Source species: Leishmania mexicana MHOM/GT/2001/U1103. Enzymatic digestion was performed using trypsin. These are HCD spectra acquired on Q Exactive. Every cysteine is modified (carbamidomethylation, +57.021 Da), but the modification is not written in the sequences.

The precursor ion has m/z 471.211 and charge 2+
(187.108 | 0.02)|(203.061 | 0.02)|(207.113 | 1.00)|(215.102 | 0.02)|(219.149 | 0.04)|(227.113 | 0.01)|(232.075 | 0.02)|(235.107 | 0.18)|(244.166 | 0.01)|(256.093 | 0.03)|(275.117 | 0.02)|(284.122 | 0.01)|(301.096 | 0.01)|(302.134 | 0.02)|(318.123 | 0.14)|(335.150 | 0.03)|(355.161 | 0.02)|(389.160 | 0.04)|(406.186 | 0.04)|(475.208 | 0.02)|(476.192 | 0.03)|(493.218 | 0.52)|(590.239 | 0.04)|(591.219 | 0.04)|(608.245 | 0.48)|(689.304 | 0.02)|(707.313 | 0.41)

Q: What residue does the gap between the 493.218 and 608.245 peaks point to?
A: The distance between the peaks is 115.027, which fits the residue mass of aspartate (D), 115.027.

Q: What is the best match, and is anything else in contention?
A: SFVDSACR, very strong

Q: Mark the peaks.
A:
187.11	int(VD-CO)
207.11	a2
215.10	int(VD)
232.08	int(AC)
235.11	b2
284.12	int(VDS-H2O)
302.13	int(VDS)
318.12	y2-NH3
335.15	y2
389.16	y3-NH3
406.19	y3
475.21	y4-H2O
476.19	y4-NH3
493.22	y4
590.24	y5-H2O
591.22	y5-NH3
608.25	y5
689.30	y6-H2O
707.31	y6

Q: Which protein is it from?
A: 40S ribosomal protein S3 (LMXM_15_0950, E9AQ94), residues 165 to 172.

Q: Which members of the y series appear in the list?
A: y2, y3, y4, y5 and y6.

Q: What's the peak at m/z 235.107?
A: The signal at m/z 235.107 is annotated b2: the first 2 residues (SF), charge 1+.

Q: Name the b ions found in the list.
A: b2.